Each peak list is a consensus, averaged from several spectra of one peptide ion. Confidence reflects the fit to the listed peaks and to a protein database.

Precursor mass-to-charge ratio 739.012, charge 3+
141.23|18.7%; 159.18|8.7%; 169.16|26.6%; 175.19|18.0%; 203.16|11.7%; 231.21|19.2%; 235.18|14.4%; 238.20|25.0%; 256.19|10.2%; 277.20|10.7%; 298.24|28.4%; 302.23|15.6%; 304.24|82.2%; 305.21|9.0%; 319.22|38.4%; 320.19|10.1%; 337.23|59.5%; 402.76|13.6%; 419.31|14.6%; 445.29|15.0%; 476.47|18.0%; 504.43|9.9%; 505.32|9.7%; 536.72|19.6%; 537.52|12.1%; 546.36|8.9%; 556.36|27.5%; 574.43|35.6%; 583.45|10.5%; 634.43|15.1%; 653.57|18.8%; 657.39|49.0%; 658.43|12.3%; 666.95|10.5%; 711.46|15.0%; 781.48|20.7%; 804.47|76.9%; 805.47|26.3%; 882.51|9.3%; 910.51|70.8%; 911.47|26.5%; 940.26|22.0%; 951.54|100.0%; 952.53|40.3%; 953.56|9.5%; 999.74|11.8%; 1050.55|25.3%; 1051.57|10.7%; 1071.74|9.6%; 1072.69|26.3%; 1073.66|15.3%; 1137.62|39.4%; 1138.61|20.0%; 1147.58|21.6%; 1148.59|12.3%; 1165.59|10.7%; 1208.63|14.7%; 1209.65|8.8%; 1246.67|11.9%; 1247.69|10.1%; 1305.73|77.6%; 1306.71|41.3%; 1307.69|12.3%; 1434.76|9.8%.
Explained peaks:
- y7, 951.54
- y2, 304.24
- y11, 1305.73
- y6, 804.47
- b8, 910.51
- b3, 337.23
- y5, 657.39
- y11 iso1, 1306.71
- y7 iso1, 952.53
- y9, 1137.62
- b3-H2O, 319.22
- b11-H2O++, 574.43
- y4, 556.36
- b3++, 169.16
- b8 iso1, 911.47
- y18++, 1072.69
- y6 iso1, 805.47
- y8, 1050.55
- y16++, 940.26
- b11-H2O, 1147.58
- b7, 781.48
- y9 iso1, 1138.61
- y11++, 653.57
- y1, 175.19
- y7++, 476.47
- b6, 634.43
- y10, 1208.63
- y3, 419.31
- y6++, 402.76
- b11-H2O iso1, 1148.59
- y5 iso1, 658.43
- b12-H2O, 1246.67
- y17-H2O++, 999.74
- y8 iso1, 1051.57
- b11, 1165.59
- b11++, 583.45
- b12-H2O iso1, 1247.69
- b9++, 504.43
- y12, 1434.76
- a8 or y15-H2O++, 882.51
- y10 iso1, 1209.65
What it could be:
#1 AQHPAEFEPASVFFTHDER, 0.99
Mods: none
Molecular formula: C100H139N27O31
Monoisotopic mass: 2214.0130 Da
Share of listed intensity explained: 79%
Backbone bonds with an ion: 15 of 18
Order not shown by the fragments: Q2-H3, P4-E6

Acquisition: Sample origin: Zea mays. Ions fragmented via HCD. The fragment scans are low resolution (about ±0.5 m/z).